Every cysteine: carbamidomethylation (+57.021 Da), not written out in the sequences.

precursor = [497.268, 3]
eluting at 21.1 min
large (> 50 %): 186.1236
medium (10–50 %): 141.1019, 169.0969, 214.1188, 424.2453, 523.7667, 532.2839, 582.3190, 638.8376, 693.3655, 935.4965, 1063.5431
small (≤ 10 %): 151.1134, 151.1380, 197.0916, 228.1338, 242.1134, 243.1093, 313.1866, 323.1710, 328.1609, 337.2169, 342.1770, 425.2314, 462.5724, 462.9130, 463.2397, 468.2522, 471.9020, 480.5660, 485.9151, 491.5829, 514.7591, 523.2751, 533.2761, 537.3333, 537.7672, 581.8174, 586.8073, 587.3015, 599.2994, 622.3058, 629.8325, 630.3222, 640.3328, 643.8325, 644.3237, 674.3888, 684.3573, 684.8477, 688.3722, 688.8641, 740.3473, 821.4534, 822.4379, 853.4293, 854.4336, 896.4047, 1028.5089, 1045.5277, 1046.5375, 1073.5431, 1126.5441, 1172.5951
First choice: NVNVQNFHISWK[+4.0251]
Match probability: 0.99
PTMs: a SILAC label on K12
Chemical formula: C68H96[2H]4N20O18
Calculated mass: 1488.7776 Da
Share of listed intensity explained: 68%
Cleavages seen: 11 of 11
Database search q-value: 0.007
Source protein: Alpha-actinin-4 (ACTN4, O43707)
Taxon: Homo sapiens
Neutral mass: 1488.782 Da
Residues whose order the peaks leave open: none
Peak identities: 186.1236 -> a2; 638.8376 -> y10++; 214.1188 -> b2; 523.7667 -> y8-NH3++; 532.2839 -> y8++; 1063.5431 -> y8; 935.4965 -> y7; 424.2453 -> y3; 582.3190 -> y9++ isotope; 537.3333 -> y4; 581.8174 -> y9++; 468.2522 -> y7++; 674.3888 -> y5; 523.2751 -> y8-H2O++; 630.3222 -> y10-NH3++; 1046.5375 -> y8-NH3; 821.4534 -> y6; 688.3722 -> y11++; 491.5829 -> precursor-NH3+++; 342.1770 -> int NVQ; 328.1609 -> b3; 243.1093 -> int QN; 228.1338 -> int VQ; 151.1380 -> y1; 197.0916 -> b2-NH3; 313.1866 -> int VNV; 337.2169 -> y2; 629.8325 -> y10-H2O++

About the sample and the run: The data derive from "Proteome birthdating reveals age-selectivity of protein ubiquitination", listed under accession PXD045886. Source species: Homo sapiens. The sample: treatment: vehicle (DMSO). Cleavage enzyme: trypsin. Fragmentation was carried out by HCD, with Orbitrap Fusion Lumos as the instrument.